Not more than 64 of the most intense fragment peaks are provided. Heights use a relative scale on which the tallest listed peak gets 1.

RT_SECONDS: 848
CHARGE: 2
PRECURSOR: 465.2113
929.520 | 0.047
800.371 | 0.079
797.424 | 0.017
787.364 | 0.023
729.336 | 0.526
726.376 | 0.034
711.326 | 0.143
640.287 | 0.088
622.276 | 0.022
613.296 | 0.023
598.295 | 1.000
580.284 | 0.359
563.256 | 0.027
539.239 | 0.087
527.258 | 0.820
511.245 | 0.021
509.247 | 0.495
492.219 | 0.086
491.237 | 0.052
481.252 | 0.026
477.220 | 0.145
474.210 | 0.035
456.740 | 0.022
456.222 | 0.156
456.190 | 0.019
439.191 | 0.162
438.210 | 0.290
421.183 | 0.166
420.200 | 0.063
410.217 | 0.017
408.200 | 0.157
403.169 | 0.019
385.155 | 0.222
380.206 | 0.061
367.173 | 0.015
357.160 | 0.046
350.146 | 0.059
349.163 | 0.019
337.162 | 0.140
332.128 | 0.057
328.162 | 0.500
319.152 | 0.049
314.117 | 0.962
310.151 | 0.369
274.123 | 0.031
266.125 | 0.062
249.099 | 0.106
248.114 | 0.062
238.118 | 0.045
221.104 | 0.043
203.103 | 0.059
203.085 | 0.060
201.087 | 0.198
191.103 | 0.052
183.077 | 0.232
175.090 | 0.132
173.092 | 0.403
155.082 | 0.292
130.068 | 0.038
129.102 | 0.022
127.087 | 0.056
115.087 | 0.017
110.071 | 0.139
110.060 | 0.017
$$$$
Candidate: EAMAAQHTA
Match confidence: 99%
Chemical formula: C37H60N12O14S
Monoisotopic mass: 928.4073 Da
Mass error: +0.8 ppm
Share of listed intensity explained: 80%
Bonds covered: 7 of 8
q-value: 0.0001
Protein's organism: Homo sapiens
Neutral mass: 928.408 Da
Residues the ladder does not order: T8-A9
Interpreted peaks: 191.10 (y2 +TA) | 328.16 (y3 +H) | 456.22 (y4 +Q) | 527.26 (y5 +A) | 598.30 (y6 +A) | 729.34 (y7 +M) | 800.37 (y8 +A) | 201.09 (b2 +EA) | 332.13 (b3 +M) | 403.17 (b4 +A) | 310.15 (y3-H2O) | 438.21 (y4-H2O) | 439.19 (y4-NH3) | 509.25 (y5-H2O) | 580.28 (y6-H2O) | 711.33 (y7-H2O) | 183.08 (b2-H2O) | 314.12 (b3-H2O) | 385.16 (b4-H2O) | 456.19 (b5-H2O) | 173.09 (a2) | 175.09 (internal-AM-CO) | 203.09 (internal-AM) | 266.13 (internal-QH) | 274.12 (internal-AMA) | 337.16 (internal-AQH) | 349.16 (internal-QHT-H2O) | 367.17 (internal-QHT) | 408.20 (internal-AAQH) | 110.07 (imm H)

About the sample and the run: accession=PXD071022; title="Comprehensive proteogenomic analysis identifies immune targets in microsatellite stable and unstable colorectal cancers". Taxon: Homo sapiens. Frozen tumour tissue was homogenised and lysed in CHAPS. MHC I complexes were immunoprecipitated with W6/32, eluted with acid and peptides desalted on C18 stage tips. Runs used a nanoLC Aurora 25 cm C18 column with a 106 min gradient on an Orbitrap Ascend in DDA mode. The sample: material: primary tumor tissue (colon); clinical group: colorectal adenocarcinoma; extract: HLA class I peptides (W6/32 immunoprecipitation). Enzyme: none (no digestion step). Analysis was carried out on Orbitrap Ascend.